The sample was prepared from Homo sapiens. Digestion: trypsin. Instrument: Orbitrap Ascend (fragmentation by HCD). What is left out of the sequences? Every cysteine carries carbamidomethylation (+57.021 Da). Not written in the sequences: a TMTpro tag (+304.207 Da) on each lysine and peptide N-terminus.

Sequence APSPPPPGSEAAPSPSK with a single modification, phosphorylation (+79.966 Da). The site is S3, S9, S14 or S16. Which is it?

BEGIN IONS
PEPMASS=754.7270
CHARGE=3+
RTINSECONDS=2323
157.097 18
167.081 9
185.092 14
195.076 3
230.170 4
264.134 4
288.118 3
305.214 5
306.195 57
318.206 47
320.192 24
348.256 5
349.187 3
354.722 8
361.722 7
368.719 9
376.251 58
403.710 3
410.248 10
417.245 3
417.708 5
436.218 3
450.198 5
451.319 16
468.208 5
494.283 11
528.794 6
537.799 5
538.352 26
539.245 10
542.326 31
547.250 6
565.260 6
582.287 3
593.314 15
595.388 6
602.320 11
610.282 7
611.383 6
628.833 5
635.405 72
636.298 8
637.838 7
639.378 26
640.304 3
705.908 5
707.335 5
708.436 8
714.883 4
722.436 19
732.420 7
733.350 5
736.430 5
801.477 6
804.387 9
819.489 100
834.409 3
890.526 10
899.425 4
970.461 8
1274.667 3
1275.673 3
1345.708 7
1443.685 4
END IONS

S3 is the site: APS[+79.9663]PPPPGSEAAPSPSK. The assignment to S3 agrees with b3+ at 640.304, y12++ at 714.883 and b5+ at 834.409, while the assignment to S9 does not. y5++ at 410.248, y4+ at 722.436 and y5+ at 819.489 can be explained by S3 but not by S14. y3++ at 318.206, y3+ at 635.405 and y5+ at 819.489 will fit S3 but will not fit S16.

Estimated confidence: very high
Peak annotations: [(819.489, "y5+"), (635.405, "y3+"), (376.251, "b1+"), (318.206, "y3++"), (542.326, "b3-H3PO4+"), (538.352, "y2+"), (639.378, "b4-H3PO4+"), (722.436, "y4+"), (157.097, "int PS-CO"), (451.319, "y1+"), (185.092, "int PS"), (410.248, "y5++"), (890.526, "y6+"), (539.245, "int PPGSEA"), (167.081, "int PS-H2O"), (361.722, "y4++"), (1345.708, "b12-H3PO4+"), (565.260, "int PPPGSE"), (801.477, "y5-H2O+"), (468.208, "int PPGSE"), (348.256, "a1+"), (736.430, "b5-H3PO4+"), (305.214, "intact tag"), (1443.685, "b12+"), (714.883, "y12++"), (349.187, "int PPPG"), (436.218, "int PPPGS"), (640.304, "b3+"), (834.409, "b5+"), (1275.673, "b11-H3PO4+ isotope"), (1274.667, "b11-H3PO4+"), (288.118, "int SEA")]